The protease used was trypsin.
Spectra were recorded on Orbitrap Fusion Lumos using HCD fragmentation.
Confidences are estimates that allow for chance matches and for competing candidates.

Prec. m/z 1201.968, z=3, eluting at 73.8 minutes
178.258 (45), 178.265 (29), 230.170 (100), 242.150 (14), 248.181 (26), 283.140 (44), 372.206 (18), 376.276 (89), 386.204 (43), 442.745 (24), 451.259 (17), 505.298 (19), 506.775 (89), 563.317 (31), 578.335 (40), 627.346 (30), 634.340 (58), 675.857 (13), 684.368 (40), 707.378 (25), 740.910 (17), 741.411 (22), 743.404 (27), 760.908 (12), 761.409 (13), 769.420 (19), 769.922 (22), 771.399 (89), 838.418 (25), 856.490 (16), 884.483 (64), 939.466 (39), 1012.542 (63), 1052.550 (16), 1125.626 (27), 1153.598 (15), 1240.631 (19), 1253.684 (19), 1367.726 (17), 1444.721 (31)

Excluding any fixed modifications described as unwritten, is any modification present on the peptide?
Yes, the peptide is modified: a TMT 6/10/11-plex tag on the N-terminus and a TMT 6/10/11-plex tag on K28.

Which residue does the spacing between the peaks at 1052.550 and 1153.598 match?
The gap equals 101.048 and corresponds to threonine (T), which has a residue mass of 101.048.

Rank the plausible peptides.
[+229.1629]-FQEHLQLQNLGINPANIGFSTLTMESDK[+229.1629] [confident, 99%]

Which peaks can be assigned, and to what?
y(1) 376.276; y(3) 578.335; y(4) 707.378; y(5) 838.418; y(6) 939.466; y(7) 1052.550; y(8) 1153.598; y(9) 1240.631; y(11) 1444.721; b(2) 505.298; b(3) 634.340; b(4) 771.399; b(4)^2+ 386.204; b(5) 884.483; b(5)^2+ 442.745; b(6) 1012.542; b(6)^2+ 506.775; b(7) 1125.626; b(7)^2+ 563.317; b(8) 1253.684; b(8)^2+ 627.346; b(9) 1367.726; b(9)^2+ 684.368; b(10)^2+ 740.910; b(11)^2+ 769.420; b(9)-NH3^2+ 675.857; b(11)-NH3^2+ 760.908; a(4) 743.404; a(5) 856.490; int(LQ) 242.150; int(NPA) 283.140; intact tag 230.170; b(10)^2+ iso1 741.411; b(11)-NH3^2+ iso1 761.409; b(11)^2+ iso1 769.922

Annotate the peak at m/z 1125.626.
The ion b(7) gives the peak at m/z 1125.626; it corresponds to the first 7 residues (FQEHLQL), charge 1+.

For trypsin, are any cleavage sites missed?
No, none.